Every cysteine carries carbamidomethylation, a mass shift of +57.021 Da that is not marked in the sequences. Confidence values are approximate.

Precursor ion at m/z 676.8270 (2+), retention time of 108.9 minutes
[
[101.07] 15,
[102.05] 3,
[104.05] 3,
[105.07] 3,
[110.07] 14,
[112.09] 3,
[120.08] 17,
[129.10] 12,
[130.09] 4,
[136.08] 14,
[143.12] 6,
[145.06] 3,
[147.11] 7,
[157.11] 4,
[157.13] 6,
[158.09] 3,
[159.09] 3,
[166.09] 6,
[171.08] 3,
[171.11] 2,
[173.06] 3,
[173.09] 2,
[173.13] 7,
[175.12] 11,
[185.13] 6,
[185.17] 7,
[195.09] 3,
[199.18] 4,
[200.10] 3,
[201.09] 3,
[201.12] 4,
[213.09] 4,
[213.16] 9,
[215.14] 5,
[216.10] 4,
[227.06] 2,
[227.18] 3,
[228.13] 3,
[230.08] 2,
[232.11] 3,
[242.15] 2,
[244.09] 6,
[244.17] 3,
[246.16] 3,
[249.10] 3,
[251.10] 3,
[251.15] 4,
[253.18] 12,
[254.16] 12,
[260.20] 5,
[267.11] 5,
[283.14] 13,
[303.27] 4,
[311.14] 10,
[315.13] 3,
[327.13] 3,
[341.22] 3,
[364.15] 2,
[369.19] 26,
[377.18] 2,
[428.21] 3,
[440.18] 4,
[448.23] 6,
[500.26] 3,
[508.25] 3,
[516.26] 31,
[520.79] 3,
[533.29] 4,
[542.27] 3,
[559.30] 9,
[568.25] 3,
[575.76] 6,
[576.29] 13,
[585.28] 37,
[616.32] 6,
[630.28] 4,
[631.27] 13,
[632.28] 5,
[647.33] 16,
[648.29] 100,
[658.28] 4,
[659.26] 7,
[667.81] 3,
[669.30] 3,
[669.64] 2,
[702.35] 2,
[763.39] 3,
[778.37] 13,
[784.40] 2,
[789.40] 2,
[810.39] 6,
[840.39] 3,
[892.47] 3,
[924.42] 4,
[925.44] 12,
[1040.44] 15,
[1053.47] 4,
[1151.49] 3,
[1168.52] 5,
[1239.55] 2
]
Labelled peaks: 175.12 [y1 +R] | 448.23 [y3 +CL] | 576.29 [y4 +Q] | 647.33 [y5 +A] | 778.37 [y6 +M] | 925.44 [y7 +F] | 1168.52 [y9 +QD] | 1239.55 [y10 +A] | 185.13 [b2 +LA] | 428.21 [b4 +QD] | 157.11 [y1-H2O] | 158.09 [y1-NH3] | 1151.49 [y9-NH3] | 575.76 [y9-H2O 2+] | 157.13 [a2] | 667.81 [precursor-H2O 2+] | 101.07 [immonium Q] | 104.05 [immonium M] | 112.09 [immonium R-NH3] | 120.08 [immonium F]
Assignment: LAQDFMAQCLR
Confidence: near certain, 99%
Modified residues: only the fixed ones
Elemental formula: C57H93N17O17S2
Cleavages seen: 8 of 10
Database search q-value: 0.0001
Protein match: Centrosomal protein of 170 kDa protein B (CEP170B, Q9Y4F5)
Location: 499-509
Species: Homo sapiens
Observed mass: 1351.639 Da
Stretches of unproven order: Q3-D4, C9-L10

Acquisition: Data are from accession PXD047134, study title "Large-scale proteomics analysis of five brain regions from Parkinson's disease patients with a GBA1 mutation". Sample from Homo sapiens. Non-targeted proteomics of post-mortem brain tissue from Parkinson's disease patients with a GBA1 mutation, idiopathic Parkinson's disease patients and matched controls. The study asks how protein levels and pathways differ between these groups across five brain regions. Recorded for this sample: material: brain tissue; clinical group: idiopathic Parkinson's disease. Digested with trypsin. Setup: Q Exactive HF, HCD.